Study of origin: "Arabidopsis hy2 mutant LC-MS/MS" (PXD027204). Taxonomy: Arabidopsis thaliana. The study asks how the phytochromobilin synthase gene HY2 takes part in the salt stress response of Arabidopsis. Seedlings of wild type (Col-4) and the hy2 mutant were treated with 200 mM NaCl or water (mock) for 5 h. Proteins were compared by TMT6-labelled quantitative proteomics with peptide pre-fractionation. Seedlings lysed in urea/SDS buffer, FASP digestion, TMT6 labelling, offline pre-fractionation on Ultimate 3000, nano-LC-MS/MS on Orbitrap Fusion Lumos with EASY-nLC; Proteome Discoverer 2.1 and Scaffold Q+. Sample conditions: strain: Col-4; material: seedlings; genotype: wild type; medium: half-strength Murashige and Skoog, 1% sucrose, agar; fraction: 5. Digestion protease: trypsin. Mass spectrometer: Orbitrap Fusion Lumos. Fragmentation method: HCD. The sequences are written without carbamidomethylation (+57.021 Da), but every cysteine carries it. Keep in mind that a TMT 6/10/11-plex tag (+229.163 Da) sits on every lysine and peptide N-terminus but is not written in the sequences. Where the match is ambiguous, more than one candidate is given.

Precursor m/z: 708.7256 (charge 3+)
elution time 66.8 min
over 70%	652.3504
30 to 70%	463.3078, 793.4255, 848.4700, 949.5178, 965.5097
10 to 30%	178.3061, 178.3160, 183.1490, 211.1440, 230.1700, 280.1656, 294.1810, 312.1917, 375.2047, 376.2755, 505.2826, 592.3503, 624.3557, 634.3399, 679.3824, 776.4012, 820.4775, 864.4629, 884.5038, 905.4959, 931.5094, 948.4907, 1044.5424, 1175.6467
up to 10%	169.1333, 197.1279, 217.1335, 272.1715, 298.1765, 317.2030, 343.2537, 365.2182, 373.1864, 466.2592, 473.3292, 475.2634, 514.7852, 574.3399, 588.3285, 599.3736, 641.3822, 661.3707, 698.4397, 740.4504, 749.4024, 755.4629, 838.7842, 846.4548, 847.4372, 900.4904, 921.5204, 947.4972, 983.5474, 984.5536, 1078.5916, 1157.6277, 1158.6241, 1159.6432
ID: STSFPVTPITANSESK
How sure: 0.99
Other contenders: none
Modifications: only the fixed ones
Organism: Arabidopsis thaliana
Ion assignments: 169.1333 -> internal-PV-CO, 183.1490 -> internal-PI-CO, 197.1279 -> internal-PV, 211.1440 -> internal-PI, 230.1700 -> tag ion, 280.1656 -> internal-PVT-H2O, 294.1810 -> internal-TPI-H2O, 298.1765 -> internal-PVT, 312.1917 -> internal-TPI, 317.2030 -> b1, 376.2755 -> y1, 463.3078 -> y2, 505.2826 -> b3, 574.3399 -> y3-H2O, 588.3285 -> y9++, 592.3503 -> y3, 624.3557 -> a4, 634.3399 -> b4-H2O, 652.3504 -> b4, 661.3707 -> y4-H2O, 679.3824 -> y4, 749.4024 -> b5, 776.4012 -> y5-NH3, 793.4255 -> y5, 820.4775 -> a6, 846.4548 -> y6-H2O, 847.4372 -> y6-NH3, 848.4700 -> b6, 864.4629 -> y6, 921.5204 -> a7, 931.5094 -> b7-H2O, 947.4972 -> y7-H2O, 948.4907 -> y7-NH3, 949.5178 -> b7, 965.5097 -> y7, 1078.5916 -> y8, 1157.6277 -> y9-H2O, 1158.6241 -> y9-NH3, 1175.6467 -> y9